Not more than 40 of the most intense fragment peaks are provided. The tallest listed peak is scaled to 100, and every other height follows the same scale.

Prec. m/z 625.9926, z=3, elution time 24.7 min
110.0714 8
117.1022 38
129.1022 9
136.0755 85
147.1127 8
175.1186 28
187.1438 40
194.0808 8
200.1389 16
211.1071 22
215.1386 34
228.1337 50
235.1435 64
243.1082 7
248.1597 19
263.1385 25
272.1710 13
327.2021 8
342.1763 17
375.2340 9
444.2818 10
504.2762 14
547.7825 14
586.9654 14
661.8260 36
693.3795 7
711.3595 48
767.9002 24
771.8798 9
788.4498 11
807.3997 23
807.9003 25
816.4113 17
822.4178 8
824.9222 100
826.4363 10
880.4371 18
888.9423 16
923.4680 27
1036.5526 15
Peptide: VQNLVNNGYVRDETVR
ID confidence: secure
Modifications: none; Chemical formula: C79H130N26O27; Calculated monoisotopic mass: 1874.9599 Da; Precursor mass error: -2.1 ppm; Cleavages seen: 9 of 15; Source protein: Phosphatidylcholine-sterol acyltransferase (LCAT, P04180); Order taken from the database: G8-D12, T14-V15
Annotation:
mz,ion
175.1186,y1
375.2340,y3
504.2762,y4
547.7825,y9²⁺
661.8260,y11²⁺
711.3595,y12²⁺
767.9002,y13²⁺
824.9222,y14²⁺
888.9423,y15²⁺
228.1337,b2
342.1763,b3
816.4113,y14-NH3²⁺
880.4371,y15-NH3²⁺
211.1071,b2-NH3
200.1389,a2
235.1435,int(YV-CO)
243.1082,int(QN)
263.1385,int(YV)
327.2021,int(NLV)
136.0755,immonium Y

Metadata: Sample species: Homo sapiens. Experimental condition: material: urine; clinical group: healthy; extract: protein fraction (ultrafiltration retentate, digested); fraction: fraction 6; method: LC-MS/MS, Q Exactive. Acquired with HCD fragmentation.